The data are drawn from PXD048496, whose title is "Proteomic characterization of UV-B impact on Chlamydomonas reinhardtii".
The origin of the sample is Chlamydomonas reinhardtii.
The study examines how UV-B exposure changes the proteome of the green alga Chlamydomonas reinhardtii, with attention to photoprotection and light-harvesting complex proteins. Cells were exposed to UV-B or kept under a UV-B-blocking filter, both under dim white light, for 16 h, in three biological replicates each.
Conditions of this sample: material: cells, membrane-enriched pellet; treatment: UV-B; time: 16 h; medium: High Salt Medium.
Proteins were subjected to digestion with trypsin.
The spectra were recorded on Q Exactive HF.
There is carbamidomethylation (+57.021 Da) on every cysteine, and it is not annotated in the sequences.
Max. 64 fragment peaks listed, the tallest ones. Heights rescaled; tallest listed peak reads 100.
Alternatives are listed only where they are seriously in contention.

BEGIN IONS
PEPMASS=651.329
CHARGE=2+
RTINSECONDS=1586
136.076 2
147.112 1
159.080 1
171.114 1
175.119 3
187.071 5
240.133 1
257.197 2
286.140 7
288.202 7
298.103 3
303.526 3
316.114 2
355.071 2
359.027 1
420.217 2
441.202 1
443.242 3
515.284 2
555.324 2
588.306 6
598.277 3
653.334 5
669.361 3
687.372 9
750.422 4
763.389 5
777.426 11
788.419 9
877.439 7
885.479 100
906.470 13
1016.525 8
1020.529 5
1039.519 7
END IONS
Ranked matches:
* GEVMPTVGQDLR, 99%
Modified residues: none; Monoisotopic mass: 1300.6445 Da; Source protein: aspartate--tRNA ligase (CHLRE_06g279150v5, A8J1X8); Protein positions: 213-224; Measured neutral mass: 1300.643 Da; Stretches of unproven order: G1-E2, G8-D10
Annotated peaks: y1+ (175.119); y2+ (288.202); y5+ (588.306); y6+ (687.372); y7+ (788.419); y8+ (885.479); y8++ (443.242); y9+ (1016.525); b2+ (187.071); b3+ (286.140); y6-H2O+ (669.361); internal PTVGQD (598.277)